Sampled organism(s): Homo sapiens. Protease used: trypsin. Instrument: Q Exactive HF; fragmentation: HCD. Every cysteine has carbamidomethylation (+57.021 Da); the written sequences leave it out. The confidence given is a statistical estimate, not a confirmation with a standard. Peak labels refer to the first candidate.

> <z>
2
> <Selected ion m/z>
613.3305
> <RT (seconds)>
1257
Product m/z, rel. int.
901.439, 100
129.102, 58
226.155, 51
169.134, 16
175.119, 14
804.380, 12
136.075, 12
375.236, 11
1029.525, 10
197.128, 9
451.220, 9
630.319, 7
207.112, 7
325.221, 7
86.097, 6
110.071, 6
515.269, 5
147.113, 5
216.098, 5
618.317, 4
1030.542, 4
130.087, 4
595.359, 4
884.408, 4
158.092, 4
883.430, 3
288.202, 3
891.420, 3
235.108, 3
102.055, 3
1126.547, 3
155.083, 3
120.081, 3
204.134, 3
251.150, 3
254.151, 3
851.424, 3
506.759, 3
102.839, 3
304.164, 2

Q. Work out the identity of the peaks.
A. 175.119 y1, 375.236 y3, 618.317 y5, 804.380 y7, 901.439 y8, 451.220 y8^2, 1029.525 y9, 515.269 y9^2, 197.128 b2, 325.221 b3, 851.424 b8, 158.092 y1-17, 883.430 y8-18, 884.408 y8-17, 506.759 y9-17^2, 169.134 a2, 155.083 internal PG, 226.155 internal PK, 86.097 Imm-L/I, 102.055 Imm-E

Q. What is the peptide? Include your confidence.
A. VPKPGEQDLSR (prob. 99%)